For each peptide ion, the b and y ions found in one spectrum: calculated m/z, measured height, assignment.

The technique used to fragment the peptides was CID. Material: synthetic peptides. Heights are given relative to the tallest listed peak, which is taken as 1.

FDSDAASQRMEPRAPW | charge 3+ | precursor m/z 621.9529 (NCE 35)
263.103/0.09 = b2
302.150/0.02 = y2
350.135/0.02 = b3
465.162/0.03 = b4
489.717/0.03 = b9^2
521.766/0.04 = y8^2
529.288/0.15 = y4
536.199/0.04 = b5
555.238/0.02 = b10^2
585.795/0.07 = y9^2
607.236/0.08 = b6
626.341/0.05 = y5
629.311/0.10 = y10^2
664.830/0.29 = y11^2
700.349/0.24 = y12^2
746.336/0.02 = b13^2
755.383/0.04 = y6
757.862/0.20 = y13^2
781.854/0.04 = b14^2
801.378/1.00 = y14^2
822.326/0.02 = b8
830.381/0.02 = b15^2
858.892/0.19 = y15^2
886.424/0.02 = y7

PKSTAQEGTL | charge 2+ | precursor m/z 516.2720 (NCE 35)
226.155/0.50 = b2
233.150/0.23 = y2
290.171/0.16 = y3
307.169/0.02 = b6^2
313.187/0.11 = b3
371.690/0.06 = b7^2
400.201/0.11 = b8^2
414.235/0.19 = b4
419.214/0.45 = y4
450.725/0.77 = b9^2
467.746/0.12 = y9^2
485.272/0.64 = b5
547.272/0.31 = y5
613.330/1.00 = b6
618.309/0.17 = y6
719.357/0.06 = y7
742.373/0.80 = b7
799.394/0.44 = b8
806.389/0.27 = y8
900.442/0.39 = b9
934.484/0.14 = y9

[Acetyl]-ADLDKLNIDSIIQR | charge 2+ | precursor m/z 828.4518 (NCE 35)
303.178/0.06 = y2
342.166/0.05 = b3
416.262/0.08 = y3
457.193/0.04 = b4
479.769/0.01 = y8^2
529.346/0.08 = y4
585.288/0.12 = b5
600.359/0.23 = y10^2
616.378/0.99 = y5
657.872/0.07 = y11^2
698.372/0.21 = b6
714.414/0.36 = y12^2
731.405/1.00 = y6
741.396/0.03 = b13^2
771.928/0.18 = y13^2
812.415/0.24 = b7
844.489/0.21 = y7
925.499/0.16 = b8
958.532/0.62 = y8
1040.526/0.36 = b9
1071.616/0.42 = y9
1127.558/0.02 = b10
1199.711/0.06 = y10
1240.642/0.03 = b11
1314.738/0.05 = y11
1353.726/0.03 = b12
1481.785/0.02 = b13

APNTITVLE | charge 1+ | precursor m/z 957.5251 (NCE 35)
384.188/0.05 = b4
461.261/0.03 = y4
497.272/0.31 = b5
598.320/0.27 = b6
675.392/0.02 = y6
697.388/1.00 = b7
810.472/0.88 = b8
886.488/0.02 = y8

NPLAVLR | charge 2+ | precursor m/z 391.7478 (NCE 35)
175.119/0.21 = y1
212.103/0.31 = b2
286.200/0.23 = y5^2
288.203/0.23 = y2
325.187/0.46 = b3
334.726/1.00 = y6^2
387.271/0.37 = y3
396.224/0.01 = b4
458.309/0.97 = y4
495.293/0.07 = b5
571.393/0.40 = y5
608.377/0.06 = b6
668.445/0.02 = y6

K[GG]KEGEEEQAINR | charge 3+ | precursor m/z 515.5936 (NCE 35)
175.119/0.04 = y1
289.162/0.17 = y2
301.174/0.05 = y5^2
343.677/0.02 = b5^2
365.696/0.03 = y6^2
371.240/0.05 = b2
402.246/0.45 = y3
408.198/0.08 = b6^2
430.217/0.04 = y7^2
473.283/1.00 = y4
494.738/0.14 = y8^2
500.283/0.37 = b3
523.249/0.02 = y9^2
536.749/0.44 = b8^2
557.304/0.02 = b4
572.267/0.44 = b9^2
587.770/0.02 = y10^2
601.342/0.30 = y5
628.810/0.19 = b10^2
651.818/0.06 = y11^2
685.831/0.07 = b11^2
686.347/0.10 = b5
730.384/0.08 = y6
815.389/0.09 = b6
859.427/0.02 = y7
944.432/0.06 = b7

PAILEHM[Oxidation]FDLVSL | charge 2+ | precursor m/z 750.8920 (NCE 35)
219.134/0.03 = y2
282.181/0.02 = b3
318.202/0.03 = y3
395.265/0.02 = b4
431.286/0.02 = y4
478.239/0.02 = b8^2
524.308/0.03 = b5
535.752/0.46 = b9^2
546.313/0.02 = y5
592.294/0.96 = b10^2
641.829/1.00 = b11^2
661.367/0.10 = b6
666.847/0.03 = y11^2
685.345/0.35 = b12^2
693.382/0.22 = y6
702.366/0.04 = y12^2
808.402/0.04 = b7
840.417/0.02 = y7
955.471/0.07 = b8
977.476/0.02 = y8
1070.498/0.16 = b9
1106.519/0.02 = y9
1183.582/0.33 = b10
1219.603/0.03 = y10
1282.650/0.29 = b11

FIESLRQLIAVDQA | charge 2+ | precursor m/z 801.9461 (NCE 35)
333.140/0.29 = y3
432.209/0.05 = y4
503.246/0.25 = y5
550.827/0.02 = b9^2
586.345/0.13 = b10^2
616.330/0.12 = y6
635.880/0.15 = b11^2
671.870/0.02 = y12^2
693.393/0.04 = b12^2
728.412/0.01 = y13^2
729.414/0.03 = y7
746.420/0.03 = b6
757.422/0.31 = b13^2
857.473/0.03 = y8
874.478/0.04 = b7
987.562/0.18 = b8
1013.574/0.03 = y9
1100.646/0.81 = b9
1171.683/0.24 = b10
1213.690/0.02 = y11
1270.752/1.00 = b11
1385.779/0.10 = b12

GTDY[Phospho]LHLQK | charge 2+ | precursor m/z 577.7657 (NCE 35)
275.171/0.02 = y2
388.255/0.05 = y3
441.218/0.03 = y6^2
498.731/0.11 = y7^2
517.133/0.03 = b4
525.314/0.07 = y4
549.255/1.00 = y8^2
630.217/0.01 = b5
638.398/0.06 = y5
767.276/0.06 = b6
880.360/0.04 = b7
881.428/0.04 = y6
996.455/0.05 = y7
1008.419/0.05 = b8

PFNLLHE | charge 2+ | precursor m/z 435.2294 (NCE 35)
148.060/0.03 = y1
245.128/0.30 = b2
285.119/0.33 = y2
313.169/0.02 = y5^2
359.171/0.20 = b3
361.703/0.79 = b6^2
386.703/0.03 = y6^2
398.203/0.17 = y3
472.255/0.17 = b4
511.287/0.15 = y4
585.340/0.20 = b5
625.330/1.00 = y5
722.398/0.09 = b6
772.399/0.34 = y6

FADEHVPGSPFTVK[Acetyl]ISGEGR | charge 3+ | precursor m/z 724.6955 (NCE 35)
232.140/0.11 = y2
361.183/0.09 = y3
394.717/0.08 = y7^2
418.204/0.60 = y4
444.251/0.05 = y8^2
463.182/0.02 = b4
470.712/0.02 = b9^2
494.775/0.07 = y9^2
505.237/0.98 = y5
519.238/0.02 = b10^2
592.772/0.03 = b11^2
600.241/0.06 = b5
616.835/0.24 = y11^2
618.321/0.78 = y6
643.296/0.16 = b12^2
660.351/0.03 = y12^2
688.862/0.02 = y13^2
692.830/0.16 = b13^2
699.310/0.34 = b6
737.388/0.29 = y14^2
777.883/0.90 = b14^2
786.923/0.03 = y15^2
788.426/0.49 = y7
796.362/0.01 = b7
834.425/1.00 = b15^2
853.384/0.01 = b8
855.452/0.03 = y16^2
877.941/0.94 = b16^2
887.495/0.13 = y8
906.452/0.15 = b17^2
919.973/0.03 = y17^2
940.416/0.17 = b9
970.973/0.16 = b18^2
977.487/0.04 = y18^2
988.542/0.09 = y9
999.484/0.09 = b19^2
1013.005/0.02 = y19^2
1037.469/0.01 = b10
1135.611/0.02 = y10
1184.537/0.07 = b11
1232.663/0.01 = y11
1285.585/0.04 = b12
1384.653/0.05 = b13

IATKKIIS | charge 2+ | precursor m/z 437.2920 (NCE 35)
185.128/0.53 = b2
219.134/0.16 = y2
286.176/0.08 = b3
328.229/0.08 = b6^2
345.231/0.71 = y6^2
380.750/1.00 = y7^2
384.771/0.76 = b7^2
414.271/0.16 = b4
460.313/0.16 = y4
542.366/0.16 = b5
588.408/0.18 = y5
655.450/0.63 = b6
689.456/0.84 = y6
760.493/0.18 = y7
768.534/0.11 = b7

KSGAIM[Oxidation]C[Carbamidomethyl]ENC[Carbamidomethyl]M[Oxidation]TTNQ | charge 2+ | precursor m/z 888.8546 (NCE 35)
261.119/0.03 = y2
344.193/0.04 = b4
362.167/0.05 = y3
457.277/0.21 = b5
463.215/0.06 = y4
604.312/0.20 = b6
610.250/0.05 = y5
657.751/0.02 = b11^2
708.275/0.07 = b12^2
758.799/0.09 = b13^2
764.343/0.09 = b7
770.281/0.13 = y6
815.820/1.00 = b14^2
893.386/0.05 = b8
1007.428/0.21 = b9
1013.366/0.04 = y8
1167.459/0.13 = b10
1173.397/0.16 = y9
1314.495/0.26 = b11
1320.432/0.21 = y10
1415.542/0.22 = b12
1433.516/0.05 = y11
1504.553/0.02 = y12
1516.590/0.31 = b13
1561.575/0.03 = y13
1630.633/0.04 = b14